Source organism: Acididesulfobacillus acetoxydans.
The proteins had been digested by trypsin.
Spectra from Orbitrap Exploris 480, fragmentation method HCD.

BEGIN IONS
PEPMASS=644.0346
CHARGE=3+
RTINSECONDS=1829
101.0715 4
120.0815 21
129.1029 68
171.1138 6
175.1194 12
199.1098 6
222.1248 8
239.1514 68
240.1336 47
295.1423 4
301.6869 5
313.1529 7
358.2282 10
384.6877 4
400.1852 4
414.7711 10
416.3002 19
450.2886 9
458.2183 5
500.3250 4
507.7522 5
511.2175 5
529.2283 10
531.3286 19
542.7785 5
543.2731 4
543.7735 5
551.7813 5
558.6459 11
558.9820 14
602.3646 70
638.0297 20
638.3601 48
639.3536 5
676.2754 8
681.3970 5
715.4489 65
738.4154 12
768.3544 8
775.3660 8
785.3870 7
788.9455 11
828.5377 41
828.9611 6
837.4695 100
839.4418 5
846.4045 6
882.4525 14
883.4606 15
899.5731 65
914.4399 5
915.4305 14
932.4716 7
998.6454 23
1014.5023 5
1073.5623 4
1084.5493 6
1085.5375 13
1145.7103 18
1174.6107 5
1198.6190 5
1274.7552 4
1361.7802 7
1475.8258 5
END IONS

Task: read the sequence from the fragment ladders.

The 3+ precursor at m/z 644.0346 corresponds to a neutral mass of 1929.082 Da.

The y-ion series, read from the C-terminus, with a start of 19.018 (water plus a proton):
y1 175.1194: +156.1016 = R
y3 416.3002: +241.1808 = a gap, perhaps K + L/I
y4 531.3286: +115.0284 = D
y5 602.3646: +71.0360 = A
y6 715.4489: +113.0843 = L/I
y7 828.5377: +113.0888 = L/I
y8 899.5731: +71.0354 = A
y9 998.6454: +99.0723 = V
y10 1145.7103: +147.0649 = F
y11 1274.7552: +129.0449 = E
y12 1361.7802: +87.0250 = S
y13 1475.8258: +114.0456 = N
The whole peptide (MH+) lies 454.26 above the last y ion, matching a gap (residues unknown)

The steps fix (454.26 Da)NSEFVALLAD(241.1808 Da)R, where a mass stands for residues that they leave open. Leu and Ile weigh the same, so both are written L.

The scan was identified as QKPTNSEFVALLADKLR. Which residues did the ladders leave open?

QKPT accounts for the 454.26 gap (calc. 454.254).
KL accounts for the 241.1808 gap (calc. 241.179).
Its calculated mass is 1929.068 Da, and the precursor gives 1929.082.

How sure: confident, 99%
Ion assignments: 175.1194 = y1, 416.3002 = y3, 531.3286 = y4, 602.3646 = y5, 301.6869 = y5^2+, 715.4489 = y6, 358.2282 = y6^2+, 828.5377 = y7, 414.7711 = y7^2+, 899.5731 = y8, 450.2886 = y8^2+, 998.6454 = y9, 1145.7103 = y10, 1274.7552 = y11, 1361.7802 = y12, 681.3970 = y12^2+, 1475.8258 = y13, 738.4154 = y13^2+, 788.9455 = y14^2+, 837.4695 = y15^2+, 558.6459 = y15^3+, 785.3870 = b7, 551.7813 = b10^2+, 828.9611 = y15-NH3^2+, 239.1514 = b2-H2O, 240.1336 = b2-NH3, 768.3544 = b7-NH3, 914.4399 = b8-H2O, 915.4305 = b8-NH3, 458.2183 = b8-NH3^2+, 1014.5023 = b9-NH3, 507.7522 = b9-NH3^2+, 1084.5493 = b10-H2O, 1085.5375 = b10-NH3, 542.7785 = b10-H2O^2+, 543.2731 = b10-NH3^2+, 1198.6190 = b11-NH3, 101.0715 = a1, 638.0297 = precursor-H2O^3+, 638.3601 = precursor-NH3^3+, 171.1138 = internal VA, 199.1098 = internal PT, 295.1423 = internal PTN-H2O, 313.1529 = internal PTN, 400.1852 = internal PTNS, 529.2283 = internal PTNSE, 120.0815 = immonium F, 543.7735 = b10-NH3^2+ 13C, 558.9820 = y15^3+ 13C